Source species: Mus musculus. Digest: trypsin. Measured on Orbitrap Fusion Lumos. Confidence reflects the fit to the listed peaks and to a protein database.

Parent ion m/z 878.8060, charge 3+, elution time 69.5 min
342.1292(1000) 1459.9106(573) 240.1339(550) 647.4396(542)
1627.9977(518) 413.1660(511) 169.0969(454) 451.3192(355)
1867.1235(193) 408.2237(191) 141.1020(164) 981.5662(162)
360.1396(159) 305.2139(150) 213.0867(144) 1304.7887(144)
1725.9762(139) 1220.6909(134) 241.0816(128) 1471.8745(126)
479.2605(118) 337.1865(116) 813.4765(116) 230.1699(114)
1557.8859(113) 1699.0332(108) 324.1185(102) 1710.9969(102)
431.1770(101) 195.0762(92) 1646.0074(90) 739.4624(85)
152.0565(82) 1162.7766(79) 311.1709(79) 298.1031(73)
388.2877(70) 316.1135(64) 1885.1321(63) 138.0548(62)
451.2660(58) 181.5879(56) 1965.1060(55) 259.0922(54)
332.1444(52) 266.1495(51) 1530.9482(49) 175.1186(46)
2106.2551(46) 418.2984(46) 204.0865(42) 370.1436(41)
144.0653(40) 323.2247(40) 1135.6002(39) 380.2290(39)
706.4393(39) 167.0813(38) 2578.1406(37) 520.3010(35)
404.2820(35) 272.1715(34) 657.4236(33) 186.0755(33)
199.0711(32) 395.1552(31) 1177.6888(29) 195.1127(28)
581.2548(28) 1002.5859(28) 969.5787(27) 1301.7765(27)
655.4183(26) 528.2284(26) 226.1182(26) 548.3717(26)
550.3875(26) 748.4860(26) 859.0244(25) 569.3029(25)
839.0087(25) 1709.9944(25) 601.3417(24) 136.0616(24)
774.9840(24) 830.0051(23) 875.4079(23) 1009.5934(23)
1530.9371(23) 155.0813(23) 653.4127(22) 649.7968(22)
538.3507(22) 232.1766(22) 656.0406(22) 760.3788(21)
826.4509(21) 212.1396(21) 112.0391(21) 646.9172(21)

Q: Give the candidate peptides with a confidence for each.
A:
  (ac)-SETAPAAPAAPAPAEK(tmtpro)T(ph)PVK(tmtpro) | 99%

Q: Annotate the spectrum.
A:
451.32  y1
550.39  y2
647.44  y3
1557.89  y8
1725.98  y10
1965.11  y13
259.09  b2
360.14  b3
431.18  b4
528.23  b5
1162.78  y5-H3PO4
1459.91  y8-H3PO4
1530.95  y9-H3PO4
1628.00  y10-H3PO4
1699.03  y11-H3PO4
1867.12  y13-H3PO4
969.58  y14-H3PO4++
2106.26  y16-H3PO4
241.08  b2-H2O
342.13  b3-H2O
413.17  b4-H2O
581.25  b6-H2O
332.14  a3
141.10  internal AP-CO
169.10  internal AP
240.13  internal APA
266.15  internal PAP
311.17  internal APAA
337.19  internal PAAP
408.22  internal PAAPA
479.26  internal PAAPAA
305.21  cleaved tag

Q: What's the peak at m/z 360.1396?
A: m/z 360.1396, ion b3, the first 3 residues (SET), charge 1+.